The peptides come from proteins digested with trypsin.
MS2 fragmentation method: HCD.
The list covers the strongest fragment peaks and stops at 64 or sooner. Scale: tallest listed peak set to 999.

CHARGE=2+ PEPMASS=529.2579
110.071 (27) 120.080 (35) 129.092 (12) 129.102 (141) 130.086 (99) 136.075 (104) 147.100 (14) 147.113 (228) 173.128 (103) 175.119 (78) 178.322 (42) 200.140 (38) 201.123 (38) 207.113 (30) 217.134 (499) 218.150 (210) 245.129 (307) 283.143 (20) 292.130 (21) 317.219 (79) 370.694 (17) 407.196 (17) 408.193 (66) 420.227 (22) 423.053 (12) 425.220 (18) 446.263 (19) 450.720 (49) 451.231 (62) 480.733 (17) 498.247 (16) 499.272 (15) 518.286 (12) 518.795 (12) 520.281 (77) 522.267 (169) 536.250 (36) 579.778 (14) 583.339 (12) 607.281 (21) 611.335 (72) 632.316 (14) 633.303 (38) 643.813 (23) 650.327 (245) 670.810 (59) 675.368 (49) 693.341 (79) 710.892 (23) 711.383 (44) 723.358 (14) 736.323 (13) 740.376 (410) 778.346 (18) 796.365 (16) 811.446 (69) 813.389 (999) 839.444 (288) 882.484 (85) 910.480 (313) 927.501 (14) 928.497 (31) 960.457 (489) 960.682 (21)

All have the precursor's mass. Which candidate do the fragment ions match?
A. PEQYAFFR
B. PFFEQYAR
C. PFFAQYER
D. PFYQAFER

Which one? D, PFYQAFER.

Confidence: near certain
Peak labels: 813.39 = y6; 217.13 = a2; 960.46 = y7; 245.13 = b2; 650.33 = y5; 522.27 = y4; 136.08 = immonium Y; 175.12 = y1; 408.19 = b3; 451.23 = y3; 633.30 = y5-NH3; 536.25 = b4; 120.08 = immonium F; 292.13 = internal-YQ; 480.73 = y7²⁺; 407.20 = y6²⁺; 796.37 = y6-NH3; 632.32 = y5-H2O